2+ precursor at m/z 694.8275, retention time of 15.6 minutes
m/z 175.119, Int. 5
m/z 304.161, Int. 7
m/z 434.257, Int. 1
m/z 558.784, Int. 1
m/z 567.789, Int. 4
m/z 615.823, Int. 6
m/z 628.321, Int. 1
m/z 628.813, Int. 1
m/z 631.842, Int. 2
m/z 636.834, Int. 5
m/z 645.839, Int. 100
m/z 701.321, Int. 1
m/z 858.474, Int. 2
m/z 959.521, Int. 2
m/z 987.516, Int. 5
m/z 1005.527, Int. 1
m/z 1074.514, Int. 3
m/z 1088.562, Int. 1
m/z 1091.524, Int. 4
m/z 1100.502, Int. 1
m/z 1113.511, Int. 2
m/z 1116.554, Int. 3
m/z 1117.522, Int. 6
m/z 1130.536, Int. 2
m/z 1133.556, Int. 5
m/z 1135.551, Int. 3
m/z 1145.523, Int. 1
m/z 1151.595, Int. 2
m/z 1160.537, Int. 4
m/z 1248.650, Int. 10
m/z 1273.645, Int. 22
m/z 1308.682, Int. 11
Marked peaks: y1 +R at 175.119; y2 +E at 304.161; b1 +(tmtpro)-E at 434.257; y6-H3PO4 at 701.321; b5-H3PO4 at 858.474; b6-H3PO4 at 987.516; b7-H3PO4 at 1116.554; b7-H3PO4^2+ at 558.784; precursor-H3PO4^2+ at 645.839
Suggested sequence: (tmtpro)-ERAQS(ph)EER
How sure: secure
Elemental formula: C46[13C]7H91N16[15N]2O23P | Mass error: -0.9 ppm | Explained intensity: 55% | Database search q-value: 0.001 | Protein: A-kinase anchoring protein 17A (Akap17a, A0AAA9WW07) | Protein positions: 446-453 | Taxon: Mus musculus | Residues whose order the peaks leave open: R2-E6

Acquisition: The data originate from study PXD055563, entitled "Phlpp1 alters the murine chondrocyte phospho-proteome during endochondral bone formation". Biological source: Mus musculus. Conditions of this sample: material: chondrocytes; extract: phosphopeptide enriched (Fe-NTA); fraction: 12. Protein cleavage by trypsin. Spectra from Orbitrap Fusion Lumos.